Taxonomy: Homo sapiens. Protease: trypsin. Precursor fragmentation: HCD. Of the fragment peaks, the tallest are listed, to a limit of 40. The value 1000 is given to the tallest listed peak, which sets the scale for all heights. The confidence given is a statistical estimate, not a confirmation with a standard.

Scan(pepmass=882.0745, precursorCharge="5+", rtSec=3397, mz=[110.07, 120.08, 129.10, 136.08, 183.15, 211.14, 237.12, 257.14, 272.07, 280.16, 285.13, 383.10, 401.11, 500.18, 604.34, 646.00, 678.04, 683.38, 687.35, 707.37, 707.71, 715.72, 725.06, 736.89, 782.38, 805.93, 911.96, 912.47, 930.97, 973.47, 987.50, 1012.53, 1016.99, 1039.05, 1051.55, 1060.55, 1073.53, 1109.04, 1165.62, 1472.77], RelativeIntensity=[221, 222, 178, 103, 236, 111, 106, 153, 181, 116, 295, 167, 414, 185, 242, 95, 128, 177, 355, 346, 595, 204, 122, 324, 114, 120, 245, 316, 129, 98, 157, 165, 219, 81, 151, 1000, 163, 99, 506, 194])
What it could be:
1. HFDWLYERLLVKFGSAIPIPSLPDKQVTGRFEEEFIK with an M+1 precursor (0.90)
Mods: none | Monoisotopic mass: 4404.3311 Da | Intensity explained: 65% | Source protein: Sorting nexin-9 (SNX9, Q9Y5X1) | Location: 289-325 | Species: Homo sapiens | Measured neutral mass: 4405.336 Da (M+1 peak) | Stretches of unproven order: H1-F2, D3-L10, K12-I17, P20-S21, P23-D24, K25-K37
Interpreted peaks:
110.07,imm. H
120.08,imm. F
129.10,y1-H2O
136.08,imm. Y
183.15,internal IP-CO
211.14,internal IP
257.14,a2
285.13,b2
646.00,y16(3+)
687.35,b10(2+)
707.37,y18(3+)
707.71,y18(3+) iso1
725.06,b18(3+)
736.89,b11(2+)
805.93,y13(2+)
911.96,y15(2+)
912.47,y15(2+) iso1
1051.55,y18-H2O(2+)
1060.55,y18(2+)
1165.62,y20(2+)
1472.77,b11